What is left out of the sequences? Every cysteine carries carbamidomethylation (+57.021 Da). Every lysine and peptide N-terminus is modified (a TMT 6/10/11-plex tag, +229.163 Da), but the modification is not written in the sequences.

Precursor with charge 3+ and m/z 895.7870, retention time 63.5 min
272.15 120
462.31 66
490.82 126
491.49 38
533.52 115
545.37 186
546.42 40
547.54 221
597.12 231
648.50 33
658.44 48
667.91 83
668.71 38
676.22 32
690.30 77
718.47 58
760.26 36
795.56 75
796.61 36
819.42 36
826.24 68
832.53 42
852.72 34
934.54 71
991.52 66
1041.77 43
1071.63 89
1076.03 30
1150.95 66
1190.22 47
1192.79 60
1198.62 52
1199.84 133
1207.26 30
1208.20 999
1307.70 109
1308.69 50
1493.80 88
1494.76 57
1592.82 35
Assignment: VTDLHQGIVWGTNTDLTSMDPR - almost certain, 99%
Modifications: only the fixed ones
Molecular formula: C113[13C]4H186N31[15N]O38S
Protein match: NAD-dependent epimerase/dehydratase domain-containing protein (PCAL00307_LOCUS16450, A0A7S4A1T3)
Position in protein: 246-267
Neutral mass: 2684.339 Da
Order not shown by the fragments: V1-D3, T12-N13, L16-D20, P21-R22
Matched peaks:
272.15  y2
462.31  b6 2+
490.82  b7 2+
545.37  b3
546.42  b3 isotope
547.54  b8 2+
597.12  b9 2+
658.44  b4
718.47  b11 2+
795.56  b5
796.61  b5 isotope
819.42  y7
826.24  b13 2+
934.54  y8
1192.79  b9
1198.62  b20-H2O 2+
1307.70  y12
1308.69  y12 isotope
1493.80  y13
1494.76  y13 isotope
1592.82  y14

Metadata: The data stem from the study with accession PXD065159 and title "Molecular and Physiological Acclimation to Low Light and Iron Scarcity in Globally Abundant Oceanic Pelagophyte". Sample species: Pelagomonas calceolata. The sample: strain: CCMP1756; material: cells; medium: Aquil synthetic seawater; mixed conditions: iron replete, deplete and resupply at high and low light, day and night, plus pooled reference; fraction: 10. The digest was prepared with trypsin. Instrument used: LTQ Orbitrap Velos. Fragmentation used: CID. MS2 resolution: low (0.5 m/z tolerance).